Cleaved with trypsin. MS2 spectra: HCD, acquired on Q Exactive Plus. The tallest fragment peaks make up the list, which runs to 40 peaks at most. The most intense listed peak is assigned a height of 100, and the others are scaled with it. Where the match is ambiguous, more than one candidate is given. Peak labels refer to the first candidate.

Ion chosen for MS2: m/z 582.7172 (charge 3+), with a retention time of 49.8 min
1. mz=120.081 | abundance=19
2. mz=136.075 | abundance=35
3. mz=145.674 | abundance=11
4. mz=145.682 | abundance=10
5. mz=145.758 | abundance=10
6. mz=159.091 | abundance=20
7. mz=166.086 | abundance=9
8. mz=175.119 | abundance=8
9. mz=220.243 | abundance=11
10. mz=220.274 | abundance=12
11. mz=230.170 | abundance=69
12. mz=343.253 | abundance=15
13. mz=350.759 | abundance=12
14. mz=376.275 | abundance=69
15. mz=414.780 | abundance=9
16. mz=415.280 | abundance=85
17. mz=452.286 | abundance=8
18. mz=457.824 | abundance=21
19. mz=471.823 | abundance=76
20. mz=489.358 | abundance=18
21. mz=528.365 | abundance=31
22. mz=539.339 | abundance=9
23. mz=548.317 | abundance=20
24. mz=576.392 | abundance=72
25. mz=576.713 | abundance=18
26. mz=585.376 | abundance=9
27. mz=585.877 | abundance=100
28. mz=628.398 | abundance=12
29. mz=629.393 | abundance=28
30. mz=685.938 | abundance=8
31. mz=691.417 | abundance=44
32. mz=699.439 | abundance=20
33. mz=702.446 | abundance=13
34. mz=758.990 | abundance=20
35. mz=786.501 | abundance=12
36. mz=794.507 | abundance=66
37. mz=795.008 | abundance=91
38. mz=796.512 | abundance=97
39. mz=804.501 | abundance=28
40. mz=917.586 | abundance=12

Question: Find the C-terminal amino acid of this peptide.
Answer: The residue is lysine (K).

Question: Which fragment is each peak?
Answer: y1 at 376.275, y2 at 489.358, y3 at 576.392, y4 at 691.417, y5 at 804.501, y6 at 917.586, y8^2 at 702.446, b1 at 343.253, b2^2 at 350.759, b3^2 at 415.280, b4^2 at 471.823, b5^2 at 528.365, b6^2 at 585.877, b7^2 at 629.393, b8^2 at 685.938, parent-18^3 at 576.713, cleaved tag at 230.170

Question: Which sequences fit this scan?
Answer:
1. [+229.1629]-LK[+229.1629]EIIDSLK[+229.1629] 99%

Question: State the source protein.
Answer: Ribonuclease G (DQK91_10125, A0A6P1ZGU9), residues 161 to 169; it is shared, with other genes numbering 1.

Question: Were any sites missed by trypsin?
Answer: n = 1; after K2.

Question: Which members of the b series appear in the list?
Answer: b1, b2, b3, b4, b5, b6, b7 and b8.